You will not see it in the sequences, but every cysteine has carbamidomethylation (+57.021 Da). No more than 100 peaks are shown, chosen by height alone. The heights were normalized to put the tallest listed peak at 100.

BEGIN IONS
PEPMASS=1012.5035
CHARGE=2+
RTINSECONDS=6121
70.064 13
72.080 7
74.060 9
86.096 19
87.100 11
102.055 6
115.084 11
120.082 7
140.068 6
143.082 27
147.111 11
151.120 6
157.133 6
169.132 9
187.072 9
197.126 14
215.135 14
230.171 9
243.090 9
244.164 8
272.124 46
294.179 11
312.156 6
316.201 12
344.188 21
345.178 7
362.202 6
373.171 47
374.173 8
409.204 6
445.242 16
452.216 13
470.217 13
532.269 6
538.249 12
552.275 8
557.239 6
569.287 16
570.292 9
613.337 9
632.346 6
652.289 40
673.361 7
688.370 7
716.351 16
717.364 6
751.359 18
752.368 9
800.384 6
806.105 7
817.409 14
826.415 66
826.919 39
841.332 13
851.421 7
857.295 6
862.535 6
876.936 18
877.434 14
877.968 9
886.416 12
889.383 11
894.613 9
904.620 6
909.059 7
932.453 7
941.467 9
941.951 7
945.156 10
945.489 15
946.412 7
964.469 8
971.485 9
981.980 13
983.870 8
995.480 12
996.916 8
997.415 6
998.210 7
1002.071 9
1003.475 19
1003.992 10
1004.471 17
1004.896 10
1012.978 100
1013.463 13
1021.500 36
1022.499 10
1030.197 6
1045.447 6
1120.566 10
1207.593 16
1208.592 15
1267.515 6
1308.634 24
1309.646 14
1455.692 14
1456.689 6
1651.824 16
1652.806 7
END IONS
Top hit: (carb)-VETPVFTSVGNVVNDEFK (90%)
Modifications: carbamylation on the N-terminus
Formula: C90H138N22O31
Calculated monoisotopic mass: 2022.9898 Da
Precursor error: +1.3 ppm
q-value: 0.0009
Precursor neutral mass: 2022.992 Da
Order not fixed by the main ion series: N11-V12, D15-E16
Peak annotations: 70.064 immonium P, 72.080 immonium V, 74.060 immonium T, 102.055 immonium E, 115.084 a1, 120.082 immonium F, 143.082 b1, 147.111 y1, 169.132 int(PV-CO), 197.126 int(PV), 272.124 b2, 294.179 y2, 345.178 a3, 373.171 b3, 374.173 b3 isotope, 445.242 int(TPVF), 452.216 b4-H2O, 470.217 b4, 538.249 y4, 552.275 y10-NH3++, 569.287 b5, 570.292 b5 isotope, 652.289 y5, 716.351 b6, 751.359 y6, 752.368 y6 isotope, 817.409 b7, 826.415 y15++, 826.919 y15++ isotope, 876.936 y16++, 877.434 y16++ isotope, 886.416 b8-H2O, 932.453 y17-H2O++, 941.467 y17++, 964.469 y8, 1003.475 y9-H2O, 1003.992 p-NH3++, 1004.471 y9-H2O isotope, 1021.500 y9, 1022.499 y9 isotope, 1120.566 y10, 1207.593 y11, 1208.592 y11 isotope, 1308.634 y12, 1309.646 y12 isotope, 1455.692 y13, 1456.689 y13 isotope, 1651.824 y15

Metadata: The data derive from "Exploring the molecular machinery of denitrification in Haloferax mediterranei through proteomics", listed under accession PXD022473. Taxon: Haloferax mediterranei ATCC 33500. Sample details: strain: R-4 (ATCC 33500); material: membrane fraction (detergent micelles); genotype: wild type; treatment: anaerobic with 50 mM nitrate (denitrifying); time: 6 days anaerobic incubation; medium: 20% salt water with 0.5% yeast extract; extract: Triton X-100 solubilised membrane proteins; method: reversed-phase peptide LC, positive ESI QTOF, Auto MS/MS. Peptides were produced with trypsin as the protease. How were the ions fragmented? By CID.